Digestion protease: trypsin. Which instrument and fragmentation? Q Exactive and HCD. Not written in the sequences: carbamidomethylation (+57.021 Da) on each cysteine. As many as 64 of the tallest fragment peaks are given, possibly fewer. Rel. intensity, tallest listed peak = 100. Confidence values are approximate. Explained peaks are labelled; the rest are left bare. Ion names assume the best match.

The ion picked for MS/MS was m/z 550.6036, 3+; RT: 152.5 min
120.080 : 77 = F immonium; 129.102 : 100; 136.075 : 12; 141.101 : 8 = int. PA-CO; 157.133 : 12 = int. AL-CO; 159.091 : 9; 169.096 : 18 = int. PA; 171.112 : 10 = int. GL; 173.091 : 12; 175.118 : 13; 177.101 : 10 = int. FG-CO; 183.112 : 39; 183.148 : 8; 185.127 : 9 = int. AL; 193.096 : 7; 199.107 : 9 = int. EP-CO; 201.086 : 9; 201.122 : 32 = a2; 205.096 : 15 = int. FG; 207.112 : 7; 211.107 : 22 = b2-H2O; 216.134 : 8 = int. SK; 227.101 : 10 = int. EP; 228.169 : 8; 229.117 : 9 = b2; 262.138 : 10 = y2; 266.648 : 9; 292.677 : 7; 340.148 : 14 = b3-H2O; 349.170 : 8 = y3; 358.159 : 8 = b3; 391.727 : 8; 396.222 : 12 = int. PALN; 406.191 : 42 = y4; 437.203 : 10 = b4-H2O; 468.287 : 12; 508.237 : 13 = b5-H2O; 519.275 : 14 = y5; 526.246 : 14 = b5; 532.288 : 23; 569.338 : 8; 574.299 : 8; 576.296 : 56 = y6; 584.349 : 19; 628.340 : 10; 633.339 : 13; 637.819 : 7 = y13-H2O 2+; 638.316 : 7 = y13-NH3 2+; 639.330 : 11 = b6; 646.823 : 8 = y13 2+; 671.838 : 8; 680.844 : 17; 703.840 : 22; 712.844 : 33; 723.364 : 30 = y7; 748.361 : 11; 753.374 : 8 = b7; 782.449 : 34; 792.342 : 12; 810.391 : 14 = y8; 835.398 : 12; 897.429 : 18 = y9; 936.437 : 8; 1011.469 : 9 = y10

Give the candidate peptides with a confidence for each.
#1 EVEPALNSSFGLGSKD (0.99)

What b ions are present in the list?
b2, b3, b5, b6 and b7.